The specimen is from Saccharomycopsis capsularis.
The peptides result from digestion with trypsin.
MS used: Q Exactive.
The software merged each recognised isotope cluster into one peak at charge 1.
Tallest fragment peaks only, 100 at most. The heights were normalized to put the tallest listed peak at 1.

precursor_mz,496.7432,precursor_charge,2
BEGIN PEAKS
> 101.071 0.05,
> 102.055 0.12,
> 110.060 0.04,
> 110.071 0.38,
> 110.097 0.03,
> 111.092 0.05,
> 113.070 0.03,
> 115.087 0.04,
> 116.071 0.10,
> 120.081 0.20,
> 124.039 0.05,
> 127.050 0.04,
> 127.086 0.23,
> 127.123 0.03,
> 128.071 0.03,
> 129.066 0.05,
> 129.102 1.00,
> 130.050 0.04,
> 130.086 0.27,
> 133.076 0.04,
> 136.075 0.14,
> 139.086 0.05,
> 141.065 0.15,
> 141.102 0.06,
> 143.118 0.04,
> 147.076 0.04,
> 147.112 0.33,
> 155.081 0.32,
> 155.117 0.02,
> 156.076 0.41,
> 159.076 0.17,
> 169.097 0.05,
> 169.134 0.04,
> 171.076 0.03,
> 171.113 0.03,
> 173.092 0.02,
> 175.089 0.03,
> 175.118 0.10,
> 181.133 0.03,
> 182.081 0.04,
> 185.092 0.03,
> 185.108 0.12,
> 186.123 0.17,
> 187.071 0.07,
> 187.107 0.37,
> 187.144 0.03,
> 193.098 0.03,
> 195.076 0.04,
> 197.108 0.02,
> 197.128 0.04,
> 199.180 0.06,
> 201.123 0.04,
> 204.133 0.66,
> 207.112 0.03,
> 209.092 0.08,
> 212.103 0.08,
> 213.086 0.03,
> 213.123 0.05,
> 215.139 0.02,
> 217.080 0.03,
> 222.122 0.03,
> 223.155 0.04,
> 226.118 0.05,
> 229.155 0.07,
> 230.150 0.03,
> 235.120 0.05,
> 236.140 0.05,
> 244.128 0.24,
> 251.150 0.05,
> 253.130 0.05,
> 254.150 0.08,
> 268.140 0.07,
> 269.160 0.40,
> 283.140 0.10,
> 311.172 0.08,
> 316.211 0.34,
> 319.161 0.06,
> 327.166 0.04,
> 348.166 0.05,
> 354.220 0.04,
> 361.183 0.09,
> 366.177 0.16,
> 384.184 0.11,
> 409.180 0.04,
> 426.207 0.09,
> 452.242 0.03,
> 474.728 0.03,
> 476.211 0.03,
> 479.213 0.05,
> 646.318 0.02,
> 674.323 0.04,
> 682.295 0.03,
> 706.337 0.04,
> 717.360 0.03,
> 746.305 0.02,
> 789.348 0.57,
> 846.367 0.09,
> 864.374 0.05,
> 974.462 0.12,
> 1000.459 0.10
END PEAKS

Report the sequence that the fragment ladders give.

Precursor neutral mass is 991.472 Da (m/z 496.7432, charge state 2+).

For the y series, read from the C-terminus and start from water plus a proton (19.018):
y1 147.112: +128.094 = K
y2 204.133: +57.021 = G
y3 319.161: +115.028 = D
y? 682.295: +363.134 = a stretch that the mass alone does not identify
What remains between the final y ion and the whole peptide (MH+)? 310.18 = a stretch that the mass alone does not identify

For the b series, read from the N-terminus and start from a proton (1.007):
b? 155.081: +154.074 = a gap that may be G + P (this step gives no order)
b? 426.207: +271.126 = a gap that may be D + R (this step gives no order)
b? 674.323: +248.116 = a gap that may be F + T (this step gives no order)
b? 789.348: +115.025 = D
b? 846.367: +57.019 = G
From the final b ion to the full peptide (MH+, water subtracted): 128.10 = K

Between the cleavages of b 155.081 and y 682.295, by the precursor mass: 156.11 = R
Between the cleavages of b 426.207 and y 682.295, by the precursor mass: 115.02 = D

So far the sequence reads <gap 154.074>RD<gap 248.116>DGK, with masses in place of the unread parts.

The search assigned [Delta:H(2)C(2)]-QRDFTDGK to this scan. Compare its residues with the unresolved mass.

154.074 = [Delta:H(2)C(2)]-Q (calculated 154.074)
248.116 = FT (calculated 248.116)
The whole peptide comes to 991.472 Da, against 991.472 measured.

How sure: fairly high, 85%
Ion assignments:
- y1, 147.112
- y2, 204.133
- y3, 319.161
- y6, 682.295
- b1, 155.081
- b3, 426.207
- b5, 674.323
- b6, 789.348
- b7, 846.367
- y1-H2O, 129.102
- y1-NH3, 130.086
- y2-H2O, 186.123
- y2-NH3, 187.107
- b3-NH3, 409.180
- a1, 127.086
- imm. Q, 101.071
- imm. F, 120.081